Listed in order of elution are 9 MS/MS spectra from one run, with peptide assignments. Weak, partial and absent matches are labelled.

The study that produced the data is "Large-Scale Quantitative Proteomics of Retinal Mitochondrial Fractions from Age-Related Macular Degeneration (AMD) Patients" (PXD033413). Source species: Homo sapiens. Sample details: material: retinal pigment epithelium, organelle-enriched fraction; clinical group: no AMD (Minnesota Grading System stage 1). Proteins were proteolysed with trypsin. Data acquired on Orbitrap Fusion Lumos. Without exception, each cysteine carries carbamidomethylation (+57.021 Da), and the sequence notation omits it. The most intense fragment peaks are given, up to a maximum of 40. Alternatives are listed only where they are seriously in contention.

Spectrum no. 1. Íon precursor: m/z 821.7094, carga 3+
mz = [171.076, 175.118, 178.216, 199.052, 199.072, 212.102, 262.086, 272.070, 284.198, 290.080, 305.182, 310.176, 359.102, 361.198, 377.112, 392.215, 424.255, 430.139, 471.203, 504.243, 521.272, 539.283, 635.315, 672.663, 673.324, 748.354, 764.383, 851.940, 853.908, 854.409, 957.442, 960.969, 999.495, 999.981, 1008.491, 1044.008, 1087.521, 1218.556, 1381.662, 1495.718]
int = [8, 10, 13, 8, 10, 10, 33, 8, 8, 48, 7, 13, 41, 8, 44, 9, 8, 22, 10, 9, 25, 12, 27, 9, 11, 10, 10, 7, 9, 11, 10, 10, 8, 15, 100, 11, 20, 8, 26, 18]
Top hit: CESAP[+15.9949]GCGVWQRPVIDNPNYK
How sure: 0.25
Close rivals: CESAPGCGVW[+15.9949]QRPVIDNPNYK (confidence 0.10)
Assigned peaks under the best match: 310.176 is y2 +YK; 521.272 is y4 +PN; 635.315 is y5 +N; 1008.491 is y17^2; 1044.008 is y18^2 +A; 1087.521 is y19^2 +S; 290.080 is b2 +CE; 377.112 is b3 +S; 504.243 is y4-NH3; 999.495 is y17-H2O^2; 999.981 is y17-NH3^2; 272.070 is b2-H2O; 359.102 is b3-H2O; 430.139 is b4-H2O; 262.086 is a2; 171.076 is internal P[+15.9949]G; 212.102 is internal NP; 539.283 is internal PVIDN

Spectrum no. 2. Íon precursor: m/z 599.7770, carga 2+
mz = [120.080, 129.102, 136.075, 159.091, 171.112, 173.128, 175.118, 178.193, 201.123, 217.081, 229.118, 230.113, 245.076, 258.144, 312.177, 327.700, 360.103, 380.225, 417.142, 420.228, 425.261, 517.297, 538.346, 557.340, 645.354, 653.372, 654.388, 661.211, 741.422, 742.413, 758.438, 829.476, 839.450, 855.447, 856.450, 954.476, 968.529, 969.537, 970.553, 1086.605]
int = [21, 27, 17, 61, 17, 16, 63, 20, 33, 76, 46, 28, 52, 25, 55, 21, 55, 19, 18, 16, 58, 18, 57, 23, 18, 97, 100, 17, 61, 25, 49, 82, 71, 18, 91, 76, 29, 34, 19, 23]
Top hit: DEDWDIIHR
How sure: 0.99
Close rivals: none
Monoisotopic mass: 1197.5415 Da; Bonds covered: 7 of 8
Assigned peaks: 175.118 is y1 +R; 312.177 is y2 +H; 425.261 is y3 +I; 538.346 is y4 +I; 653.372 is y5 +D; 839.450 is y6 +W; 420.228 is y6^2; 954.476 is y7 +D; 245.076 is b2 +DE; 360.103 is b3 +D; 661.211 is b5 +WD; 217.081 is a2; 201.123 is internal DI-CO; 229.118 is internal DI; 417.142 is internal DWD; 159.091 is imm. W

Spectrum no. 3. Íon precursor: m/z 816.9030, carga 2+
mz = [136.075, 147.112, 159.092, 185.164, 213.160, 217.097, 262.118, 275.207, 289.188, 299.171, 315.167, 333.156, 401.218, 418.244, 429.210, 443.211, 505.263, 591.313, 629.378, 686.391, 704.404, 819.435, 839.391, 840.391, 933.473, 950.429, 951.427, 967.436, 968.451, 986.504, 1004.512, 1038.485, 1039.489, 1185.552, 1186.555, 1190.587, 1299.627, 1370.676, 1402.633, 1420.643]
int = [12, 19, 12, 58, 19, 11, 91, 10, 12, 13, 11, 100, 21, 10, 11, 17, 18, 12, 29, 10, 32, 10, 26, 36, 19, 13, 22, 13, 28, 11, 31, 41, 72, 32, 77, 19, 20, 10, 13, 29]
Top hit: IVDDWANDGW[+15.9949]GLKK
How sure: 0.70
Close rivals: none
Assigned peaks: 147.112 is y1 +K; 275.207 is y2 +K; 704.404 is y6; 819.435 is y7 +D; 933.473 is y8 +N; 1004.512 is y9 +A; 1190.587 is y10 +W; 1420.643 is y12 +DD; 213.160 is b2 +IV; 443.211 is b4 +DD; 401.218 is y7-H2O^2; 986.504 is y9-H2O; 1402.633 is y12-H2O; 185.164 is a2; 159.092 is imm. W

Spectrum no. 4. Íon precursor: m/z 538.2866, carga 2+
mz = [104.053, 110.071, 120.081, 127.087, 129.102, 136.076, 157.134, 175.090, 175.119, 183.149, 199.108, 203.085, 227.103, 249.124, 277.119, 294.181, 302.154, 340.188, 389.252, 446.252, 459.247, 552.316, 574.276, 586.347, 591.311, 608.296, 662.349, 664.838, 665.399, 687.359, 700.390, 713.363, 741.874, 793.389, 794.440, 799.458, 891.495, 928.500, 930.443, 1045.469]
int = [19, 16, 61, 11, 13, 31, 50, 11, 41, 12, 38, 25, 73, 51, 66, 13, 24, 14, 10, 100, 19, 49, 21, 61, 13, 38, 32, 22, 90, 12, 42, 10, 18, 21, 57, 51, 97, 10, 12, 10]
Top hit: FEVNPWKR
How sure: 0.99
Close rivals: none
Monoisotopic mass: 1074.5611 Da; Bonds covered: 5 of 7
Assigned peaks: 175.119 is y1 +R; 586.347 is y4 +PWK; 700.390 is y5 +N; 799.458 is y6 +V; 928.500 is y7 +E; 277.119 is b2 +FE; 249.124 is a2; 120.081 is imm. F

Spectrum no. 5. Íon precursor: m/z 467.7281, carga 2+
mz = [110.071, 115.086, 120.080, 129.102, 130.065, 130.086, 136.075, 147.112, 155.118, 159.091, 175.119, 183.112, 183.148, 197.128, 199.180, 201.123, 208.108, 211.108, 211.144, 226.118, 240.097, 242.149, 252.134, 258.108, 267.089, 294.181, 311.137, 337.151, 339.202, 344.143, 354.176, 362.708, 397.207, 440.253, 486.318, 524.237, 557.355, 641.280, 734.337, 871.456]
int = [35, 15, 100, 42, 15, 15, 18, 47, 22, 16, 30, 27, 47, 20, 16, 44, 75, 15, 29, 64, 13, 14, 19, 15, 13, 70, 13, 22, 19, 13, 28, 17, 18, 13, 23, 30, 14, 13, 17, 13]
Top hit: D[-18.0106]LSLDDFK
How sure: 0.85
Close rivals: none
Monoisotopic mass: 933.4444 Da; Bonds covered: 4 of 7
Assigned peaks: 147.112 is y1 +K; 294.181 is y2 +F; 524.237 is y4 +DD; 211.108 is b2 +D[-18.0106]L; 641.280 is b6; 129.102 is y1-H2O; 130.086 is y1-NH3; 183.112 is a2; 344.143 is internal LDD; 120.080 is imm. F

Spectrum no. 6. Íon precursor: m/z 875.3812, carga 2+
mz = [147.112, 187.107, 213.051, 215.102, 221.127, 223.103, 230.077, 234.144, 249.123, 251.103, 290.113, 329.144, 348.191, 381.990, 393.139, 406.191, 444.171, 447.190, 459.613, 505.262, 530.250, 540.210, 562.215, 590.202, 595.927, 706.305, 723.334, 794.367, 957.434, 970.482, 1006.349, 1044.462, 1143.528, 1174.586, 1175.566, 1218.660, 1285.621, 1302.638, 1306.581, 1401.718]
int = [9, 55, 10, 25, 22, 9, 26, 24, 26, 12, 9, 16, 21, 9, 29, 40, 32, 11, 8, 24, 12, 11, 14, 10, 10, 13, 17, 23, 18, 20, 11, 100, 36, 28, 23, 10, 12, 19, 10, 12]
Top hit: DVNDYVSYAW[+31.9898]VGDSK
How sure: 0.90
Close rivals: none
Monoisotopic mass: 1748.7530 Da; Bonds covered: 12 of 14
Assigned peaks: 147.112 is y1 +K; 234.144 is y2 +S; 406.191 is y4 +GD; 505.262 is y5 +V; 723.334 is y6 +W[+31.9898]; 794.367 is y7 +A; 957.434 is y8 +Y; 1044.462 is y9 +S; 1143.528 is y10 +V; 1306.581 is y11 +Y; 215.102 is b2 +DV; 329.144 is b3 +N; 444.171 is b4 +D; 706.305 is b6 +YV; 590.202 is b5-NH3; 187.107 is a2; 230.077 is internal ND; 251.103 is internal SY; 290.113 is internal AW[+31.9898]; 393.139 is internal NDY; 540.210 is internal SYAW[+31.9898]

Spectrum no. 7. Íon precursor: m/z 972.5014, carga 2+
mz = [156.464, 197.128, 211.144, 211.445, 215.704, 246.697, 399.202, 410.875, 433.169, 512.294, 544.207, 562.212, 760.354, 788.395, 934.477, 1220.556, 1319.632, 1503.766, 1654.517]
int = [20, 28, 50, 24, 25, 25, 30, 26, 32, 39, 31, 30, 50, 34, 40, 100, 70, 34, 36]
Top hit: IPVMALVGNDAGW[+15.9949]TQISR
How sure: 0.35
Close rivals: none
Assigned peaks: 934.477 is y8; 1220.556 is y11 +GND; 1319.632 is y12 +V; 1503.766 is y14 +AL; 211.144 is b2 +IP; 512.294 is b5 +VMA; 788.395 is y6-H2O; 197.128 is internal PV

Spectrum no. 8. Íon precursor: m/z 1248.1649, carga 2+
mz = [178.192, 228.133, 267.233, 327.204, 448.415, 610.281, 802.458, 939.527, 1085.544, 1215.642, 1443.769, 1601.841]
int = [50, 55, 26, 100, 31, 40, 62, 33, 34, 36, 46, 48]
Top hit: VQVVPESDVVEVYLHPGAVVFGR
How sure: 0.90
Close rivals: none
Monoisotopic mass: 2494.3220 Da; Bonds covered: 6 of 22
Assigned peaks: 802.458 is y8; 939.527 is y9 +H; 1215.642 is y11 +YL; 1443.769 is y13 +EV; 228.133 is b2 +VQ; 327.204 is b3 +V

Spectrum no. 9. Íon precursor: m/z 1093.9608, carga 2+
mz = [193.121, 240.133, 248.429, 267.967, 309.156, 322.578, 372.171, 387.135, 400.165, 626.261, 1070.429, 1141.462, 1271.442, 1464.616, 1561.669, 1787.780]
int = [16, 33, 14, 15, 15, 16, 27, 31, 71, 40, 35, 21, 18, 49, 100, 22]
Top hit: PAACPEPPPEAPTEDDHDEL
How sure: 0.90
Close rivals: none
Monoisotopic mass: 2185.9110 Da; Bonds covered: 6 of 19
Assigned peaks: 1070.429 is y9; 1141.462 is y10 +A; 1464.616 is y13 +PPE; 1561.669 is y14 +P; 240.133 is b3 +PAA; 400.165 is b4 +C; 626.261 is b6 +PE; 372.171 is a4; 387.135 is internal CPE